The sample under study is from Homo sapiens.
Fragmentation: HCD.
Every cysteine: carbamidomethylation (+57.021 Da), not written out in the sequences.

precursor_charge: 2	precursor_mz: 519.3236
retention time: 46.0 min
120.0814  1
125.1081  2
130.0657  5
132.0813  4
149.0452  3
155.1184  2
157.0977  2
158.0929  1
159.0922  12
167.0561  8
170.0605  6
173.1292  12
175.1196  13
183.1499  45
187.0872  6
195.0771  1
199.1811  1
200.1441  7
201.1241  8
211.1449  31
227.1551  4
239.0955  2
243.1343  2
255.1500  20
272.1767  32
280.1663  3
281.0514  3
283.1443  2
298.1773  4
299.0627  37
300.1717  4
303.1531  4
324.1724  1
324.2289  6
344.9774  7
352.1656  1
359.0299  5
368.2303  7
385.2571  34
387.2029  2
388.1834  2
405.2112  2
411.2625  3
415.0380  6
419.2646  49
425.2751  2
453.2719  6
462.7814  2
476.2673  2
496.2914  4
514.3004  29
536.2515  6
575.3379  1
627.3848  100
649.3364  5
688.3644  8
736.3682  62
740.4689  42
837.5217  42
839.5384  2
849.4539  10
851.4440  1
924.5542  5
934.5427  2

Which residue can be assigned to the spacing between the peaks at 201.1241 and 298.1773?
Measured gap 97.0532 versus residue mass 97.0528: a match to proline (P).

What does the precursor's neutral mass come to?
In daltons, 1036.633, from (m/z − 1.00728) × 2.

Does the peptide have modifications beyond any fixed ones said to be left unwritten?
No, none.

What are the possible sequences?
LSPLLEPIR
Probability correct: 0.99

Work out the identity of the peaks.
y1-NH3 (158.09), a2 (173.13), y1 (175.12), internal PL-CO (183.15), b2 (201.12), internal PL (211.14), internal LE (243.13), b3-H2O (280.17), b3 (298.18), internal PLL (324.23), y3-NH3 (368.23), y3 (385.26), b4 (411.26), y7(2+) (419.26), internal PLLE (453.27), y8(2+) (462.78), y4-H2O (496.29), y4 (514.30), y5 (627.38), y6 (740.47), y7 (837.52), y8 (924.55)

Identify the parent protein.
Rho guanine nucleotide exchange factor 35 (ARHGEF35, A5YM69), residues 449 to 457.

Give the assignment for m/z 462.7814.
The m/z 462.7814 peak is y8(2+), meaning the last 8 residues (SPLLEPIR), charge 2+.

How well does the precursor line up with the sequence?
m/z calculated: 519.3213. Resulting error: +4.4 ppm.